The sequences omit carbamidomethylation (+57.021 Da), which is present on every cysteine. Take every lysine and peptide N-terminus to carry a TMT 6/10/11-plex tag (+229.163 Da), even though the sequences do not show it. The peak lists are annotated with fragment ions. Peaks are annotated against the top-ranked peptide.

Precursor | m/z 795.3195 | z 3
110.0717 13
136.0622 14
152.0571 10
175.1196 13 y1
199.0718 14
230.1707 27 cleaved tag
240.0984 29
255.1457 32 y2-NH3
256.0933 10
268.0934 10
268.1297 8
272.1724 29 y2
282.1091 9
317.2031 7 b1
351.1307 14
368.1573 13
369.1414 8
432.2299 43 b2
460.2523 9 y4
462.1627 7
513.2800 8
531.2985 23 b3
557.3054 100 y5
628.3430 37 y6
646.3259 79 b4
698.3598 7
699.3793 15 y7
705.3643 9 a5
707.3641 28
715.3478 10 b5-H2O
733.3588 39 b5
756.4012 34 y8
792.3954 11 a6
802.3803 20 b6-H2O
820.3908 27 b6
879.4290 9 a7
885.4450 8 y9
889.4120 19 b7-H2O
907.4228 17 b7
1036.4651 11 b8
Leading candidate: SDVDSSSES(ph)ES(ph)EGAAPSTPR
ID confidence: near certain, 98%
PTMs: phosphorylation on S9 and phosphorylation on S11 | Elemental formula: C85[13C]4H145N24[15N]O47P2 | Intensity explained: 76% | Bond coverage: 16 of 19 | Taxon: Mus musculus | Measured neutral mass: 2382.937 Da | Residues whose order the peaks leave open: S9-S11, S17-T18

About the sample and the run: Source organism: Mus musculus. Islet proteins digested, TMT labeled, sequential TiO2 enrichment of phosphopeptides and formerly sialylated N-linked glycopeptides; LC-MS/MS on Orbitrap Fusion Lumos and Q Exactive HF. Sample conditions: strain: C57BL/6J; material: pancreatic islets.